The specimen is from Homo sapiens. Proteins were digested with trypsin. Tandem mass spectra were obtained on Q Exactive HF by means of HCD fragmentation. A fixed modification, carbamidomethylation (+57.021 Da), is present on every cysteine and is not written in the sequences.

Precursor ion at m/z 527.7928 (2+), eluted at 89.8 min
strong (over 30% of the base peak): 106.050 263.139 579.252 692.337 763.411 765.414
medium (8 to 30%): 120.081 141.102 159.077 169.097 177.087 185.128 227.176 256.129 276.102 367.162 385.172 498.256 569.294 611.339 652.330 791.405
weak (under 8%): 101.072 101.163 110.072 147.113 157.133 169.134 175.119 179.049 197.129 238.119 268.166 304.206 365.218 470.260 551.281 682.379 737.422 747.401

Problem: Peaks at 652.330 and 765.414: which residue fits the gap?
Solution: The residue matching the gap of 113.084 is leucine or isoleucine (L/I), residue mass 113.084.

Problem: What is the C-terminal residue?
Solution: Residue: serine (S).

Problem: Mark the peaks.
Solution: 106.050 y1 +S; 177.087 y2 +A; 169.097 b2 +AP; 268.166 b3 +V; 365.218 b4 +P; 652.330 b7 +ASE; 765.414 b8 +L; 159.077 y2-H2O; 747.401 b8-H2O; 141.102 a2; 737.422 a8; 238.119 internal PAS-H2O; 256.129 internal PAS; 385.172 internal PASE; 498.256 internal PASEL; 611.339 internal PASELL

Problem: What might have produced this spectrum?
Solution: APVPASELLAS
Estimated probability: 99%

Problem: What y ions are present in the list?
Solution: y1 and y2.

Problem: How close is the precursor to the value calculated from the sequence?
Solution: We calculate m/z 527.7926, so the error is +0.4 ppm.

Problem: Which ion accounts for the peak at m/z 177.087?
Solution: The peak at m/z 177.087 comes from y2, that is, the last 2 residues (AS), charge 1+.